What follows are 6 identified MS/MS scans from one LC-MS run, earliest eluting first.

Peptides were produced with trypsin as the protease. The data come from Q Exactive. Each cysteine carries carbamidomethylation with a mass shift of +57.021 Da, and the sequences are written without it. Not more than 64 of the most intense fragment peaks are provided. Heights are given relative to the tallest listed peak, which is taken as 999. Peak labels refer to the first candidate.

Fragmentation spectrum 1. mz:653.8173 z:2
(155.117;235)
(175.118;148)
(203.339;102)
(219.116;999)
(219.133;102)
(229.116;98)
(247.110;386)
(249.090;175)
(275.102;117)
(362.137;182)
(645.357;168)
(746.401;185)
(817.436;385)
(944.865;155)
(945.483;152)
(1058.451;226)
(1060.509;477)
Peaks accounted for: y6 645.36, y7 746.40, y8 817.44, y9 945.48, y10 1060.51, b2 247.11, b3 362.14, a2 219.12
First choice: M(+15.99)VDQATGQELAK (prob. 90%)
Mass error: -2.6 ppm
Backbone bonds with an ion: 5 of 11
Observed mass: 1305.620 Da

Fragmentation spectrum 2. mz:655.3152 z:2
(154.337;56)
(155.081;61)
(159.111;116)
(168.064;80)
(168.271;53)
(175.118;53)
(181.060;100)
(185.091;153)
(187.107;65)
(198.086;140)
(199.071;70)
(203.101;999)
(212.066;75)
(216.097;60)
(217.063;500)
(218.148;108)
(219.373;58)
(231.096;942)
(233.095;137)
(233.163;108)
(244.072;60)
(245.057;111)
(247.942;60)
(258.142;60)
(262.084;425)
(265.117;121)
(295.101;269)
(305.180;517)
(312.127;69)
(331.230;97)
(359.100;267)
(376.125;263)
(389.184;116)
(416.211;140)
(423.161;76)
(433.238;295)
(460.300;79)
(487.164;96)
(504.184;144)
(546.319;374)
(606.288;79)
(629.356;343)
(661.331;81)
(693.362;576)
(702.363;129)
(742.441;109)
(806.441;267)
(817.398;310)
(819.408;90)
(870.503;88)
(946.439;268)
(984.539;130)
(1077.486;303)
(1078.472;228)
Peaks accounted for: y2 218.15, y3 305.18, y4 433.24, y5 546.32, y6 693.36, y7 806.44, b2 262.08, b3 376.13, b4 504.18, y4-NH3 416.21, y6-CH4SO 629.36, y7-CH4SO 742.44, y8-CH4SO 870.50, y9-CH4SO 984.54, b2-CH4SO 198.09, b2-H2O 244.07, b2-NH3 245.06, b3-CH4SO 312.13, b3-NH3 359.10, internal-QIM(+15.99) 389.18
First choice: M(+15.99)NNQIM(+15.99)LQSAK (prob. 99%)
Mass error: -0.6 ppm
Backbone bonds with an ion: 8 of 10
Observed mass: 1308.616 Da

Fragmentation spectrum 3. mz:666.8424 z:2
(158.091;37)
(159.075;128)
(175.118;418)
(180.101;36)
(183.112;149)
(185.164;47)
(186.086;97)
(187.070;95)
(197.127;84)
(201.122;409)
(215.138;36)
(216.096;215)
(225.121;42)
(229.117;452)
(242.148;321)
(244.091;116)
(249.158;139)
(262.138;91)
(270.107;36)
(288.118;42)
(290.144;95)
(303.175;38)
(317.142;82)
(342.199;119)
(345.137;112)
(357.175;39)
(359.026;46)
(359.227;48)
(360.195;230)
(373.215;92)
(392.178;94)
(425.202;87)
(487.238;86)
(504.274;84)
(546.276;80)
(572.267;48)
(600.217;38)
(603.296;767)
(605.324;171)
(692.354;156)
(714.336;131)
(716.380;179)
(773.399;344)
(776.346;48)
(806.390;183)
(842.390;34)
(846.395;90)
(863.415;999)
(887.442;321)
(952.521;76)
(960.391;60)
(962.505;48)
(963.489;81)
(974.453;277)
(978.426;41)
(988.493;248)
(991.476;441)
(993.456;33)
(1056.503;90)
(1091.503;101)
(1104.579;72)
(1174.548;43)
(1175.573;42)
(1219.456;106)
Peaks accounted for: y1 175.12, y2 290.14, y4 504.27, y5 605.32, y6 692.35, y7 806.39, y8 863.42, y9 991.48, b2 229.12, b3 342.20, y1-NH3 158.09, y8-NH3 846.40, y9-NH3 974.45, y9-H2O(2+) 487.24, a2 201.12, internal-QG 186.09, internal-TL-H2O 197.13, internal-TL 215.14, internal-IQ 242.15, internal-DIQ 357.18
First choice: IDIQGNSTTLDR (prob. 99%)
Mass error: +1.6 ppm
Backbone bonds with an ion: 9 of 11
Observed mass: 1331.670 Da

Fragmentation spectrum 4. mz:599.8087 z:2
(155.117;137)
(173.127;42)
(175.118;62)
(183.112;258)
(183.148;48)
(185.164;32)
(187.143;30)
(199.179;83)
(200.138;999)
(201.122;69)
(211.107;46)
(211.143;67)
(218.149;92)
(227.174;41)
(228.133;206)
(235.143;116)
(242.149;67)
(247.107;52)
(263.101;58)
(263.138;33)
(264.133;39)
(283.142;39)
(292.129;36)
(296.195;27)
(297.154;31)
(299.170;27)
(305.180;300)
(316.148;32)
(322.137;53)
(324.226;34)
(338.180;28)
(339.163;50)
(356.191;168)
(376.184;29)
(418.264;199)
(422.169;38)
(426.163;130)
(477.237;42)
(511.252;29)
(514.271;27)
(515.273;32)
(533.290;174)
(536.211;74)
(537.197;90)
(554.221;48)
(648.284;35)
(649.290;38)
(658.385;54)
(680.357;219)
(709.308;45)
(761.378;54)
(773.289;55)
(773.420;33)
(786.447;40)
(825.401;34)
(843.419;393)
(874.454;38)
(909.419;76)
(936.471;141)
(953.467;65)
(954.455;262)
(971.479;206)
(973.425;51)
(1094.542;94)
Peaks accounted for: y2 218.15, y3 305.18, y4 418.26, y5 533.29, y6 680.36, y7 843.42, y8 971.48, b2 228.13, b3 356.19, y2-NH3 201.12, y7-H2O 825.40, y8-H2O 953.47, y8-NH3 954.46, y8-H2O(2+) 477.24, b2-NH3 211.11, b3-H2O 338.18, b3-NH3 339.16, b5-NH3 649.29, a2 200.14, internal-LQ 242.15, internal-FD 263.10, internal-QY-CO 264.13, internal-QY 292.13, internal-DIS 316.15, internal-FDI 376.18, internal-YFD 426.16, internal-QYFD 554.22
First choice: NLQYFDISAK (prob. 99%)
Mass error: -0.1 ppm
Backbone bonds with an ion: 7 of 9
Observed mass: 1197.603 Da

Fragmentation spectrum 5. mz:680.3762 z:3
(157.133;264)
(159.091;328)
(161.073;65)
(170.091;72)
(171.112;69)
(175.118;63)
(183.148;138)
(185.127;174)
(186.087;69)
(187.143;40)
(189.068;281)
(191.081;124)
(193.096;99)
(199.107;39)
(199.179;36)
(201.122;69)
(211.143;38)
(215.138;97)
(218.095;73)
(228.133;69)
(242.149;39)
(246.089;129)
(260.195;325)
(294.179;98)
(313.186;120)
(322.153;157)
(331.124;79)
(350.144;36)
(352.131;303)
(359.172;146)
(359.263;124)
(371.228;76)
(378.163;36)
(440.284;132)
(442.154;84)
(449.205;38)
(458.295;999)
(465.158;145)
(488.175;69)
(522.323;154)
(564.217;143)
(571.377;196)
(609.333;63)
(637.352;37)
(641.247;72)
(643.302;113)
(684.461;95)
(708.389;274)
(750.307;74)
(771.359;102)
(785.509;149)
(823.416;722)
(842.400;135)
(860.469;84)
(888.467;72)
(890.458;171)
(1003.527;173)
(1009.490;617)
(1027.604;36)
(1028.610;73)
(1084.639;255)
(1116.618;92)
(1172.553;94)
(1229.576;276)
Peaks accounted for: y2 260.20, y4 458.30, y5 571.38, y6 684.46, y7 785.51, y10 1027.60, y11 1084.64, b2 185.13, b3 313.19, b7 643.30, b8 771.36, b9 842.40, y4-H2O 440.28, a2 157.13, internal-LGG 228.13, internal-ALG 242.15, internal-QSD 331.12
First choice: ALQSDGAQALGGGQTLIPTLK (prob. 99%)
Mass error: +0.4 ppm
Backbone bonds with an ion: 12 of 20
Observed mass: 2038.107 Da

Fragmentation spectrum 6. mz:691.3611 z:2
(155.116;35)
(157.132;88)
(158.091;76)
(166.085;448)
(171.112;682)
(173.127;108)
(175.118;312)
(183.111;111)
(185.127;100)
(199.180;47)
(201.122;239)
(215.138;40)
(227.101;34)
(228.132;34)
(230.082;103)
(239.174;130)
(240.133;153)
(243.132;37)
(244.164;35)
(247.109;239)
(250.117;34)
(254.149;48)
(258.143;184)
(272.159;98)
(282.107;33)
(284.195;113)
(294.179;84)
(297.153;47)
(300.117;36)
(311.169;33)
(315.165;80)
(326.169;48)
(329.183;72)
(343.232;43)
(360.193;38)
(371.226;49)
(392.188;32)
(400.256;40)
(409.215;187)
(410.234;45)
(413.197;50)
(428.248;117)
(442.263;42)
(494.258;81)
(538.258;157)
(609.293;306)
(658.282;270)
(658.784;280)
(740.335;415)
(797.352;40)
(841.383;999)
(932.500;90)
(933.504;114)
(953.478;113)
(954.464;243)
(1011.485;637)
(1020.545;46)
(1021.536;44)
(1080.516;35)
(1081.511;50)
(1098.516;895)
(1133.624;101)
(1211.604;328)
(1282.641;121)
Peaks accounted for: y1 175.12, y3 409.22, y4 538.26, y5 609.29, y6 740.34, y7 841.38, y8 954.46, y9 1011.49, y10 1098.52, y11 1211.60, y12 1282.64, b2 171.11, b3 284.20, b4 371.23, b5 428.25, y1-NH3 158.09, y3-NH3 392.19, y10-H2O 1080.52, b5-H2O 410.23, a4 343.23, a5 400.26, internal-AL-CO 157.13, internal-LS-CO 173.13, internal-LS-H2O 183.11, internal-AL 185.13, internal-LS 201.12, internal-LT 215.14, internal-LSG-H2O 240.13, internal-ALS-H2O 254.15, internal-LSG 258.14, internal-ALS 272.16, internal-ALSG 329.18
First choice: VALSGLTMAESFR (prob. 99%)
Mass error: +0.4 ppm
Backbone bonds with an ion: 11 of 12
Observed mass: 1380.708 Da